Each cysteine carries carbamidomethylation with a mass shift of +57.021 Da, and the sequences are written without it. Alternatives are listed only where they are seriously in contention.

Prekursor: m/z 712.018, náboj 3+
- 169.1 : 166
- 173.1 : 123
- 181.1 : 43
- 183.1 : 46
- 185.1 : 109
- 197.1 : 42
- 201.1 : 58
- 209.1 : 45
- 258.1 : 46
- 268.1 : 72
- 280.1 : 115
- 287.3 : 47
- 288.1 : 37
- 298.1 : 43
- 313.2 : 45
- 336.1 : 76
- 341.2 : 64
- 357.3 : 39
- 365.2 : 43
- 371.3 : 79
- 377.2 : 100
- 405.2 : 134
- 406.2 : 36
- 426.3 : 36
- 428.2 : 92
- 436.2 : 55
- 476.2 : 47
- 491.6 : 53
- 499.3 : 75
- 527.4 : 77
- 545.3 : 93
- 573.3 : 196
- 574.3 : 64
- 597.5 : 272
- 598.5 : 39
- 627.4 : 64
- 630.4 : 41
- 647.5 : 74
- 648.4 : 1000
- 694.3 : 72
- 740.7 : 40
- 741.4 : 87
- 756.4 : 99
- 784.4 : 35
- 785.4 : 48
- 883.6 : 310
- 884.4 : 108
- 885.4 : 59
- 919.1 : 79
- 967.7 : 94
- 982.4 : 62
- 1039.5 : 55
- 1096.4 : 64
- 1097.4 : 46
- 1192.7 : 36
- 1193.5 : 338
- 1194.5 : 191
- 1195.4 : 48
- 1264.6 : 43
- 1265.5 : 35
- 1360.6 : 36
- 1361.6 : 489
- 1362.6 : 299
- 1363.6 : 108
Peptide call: EAPAPVAHPAPGGPEEQWQR[Label:13C(6)15N(4)] (confidence 0.99)
Calculated mass: 2133.0267 Da
Matched intensity: 48%
Measured neutral mass: 2133.032 Da
Annotation:
a2 173.1
b2-18 183.1
y1 185.1
b2 201.1
b3-18 280.1
b3 298.1
y2 313.2
y3 499.3
y10^2 597.5
y4 627.4
y5 756.4
y14^2 785.4
y16^2 883.6
y17^2 919.1
y18^2 967.7
y7 982.4
y8 1039.5
y9 1096.4
y9+i 1097.4
y10 1193.5
y10+i 1194.5
y11 1264.6
y11+i 1265.5
b15-18 1360.6
y12 1361.6
y12+i 1362.6

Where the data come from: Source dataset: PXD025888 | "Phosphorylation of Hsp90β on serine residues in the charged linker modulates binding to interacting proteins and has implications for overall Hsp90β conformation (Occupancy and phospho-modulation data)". The sample was obtained from Homo sapiens. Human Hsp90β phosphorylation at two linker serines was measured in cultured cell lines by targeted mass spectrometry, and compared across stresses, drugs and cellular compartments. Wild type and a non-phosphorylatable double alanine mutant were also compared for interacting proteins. Spectrometer: Orbitrap Fusion. Fragment masses are of low resolution, good to about 0.5 m/z.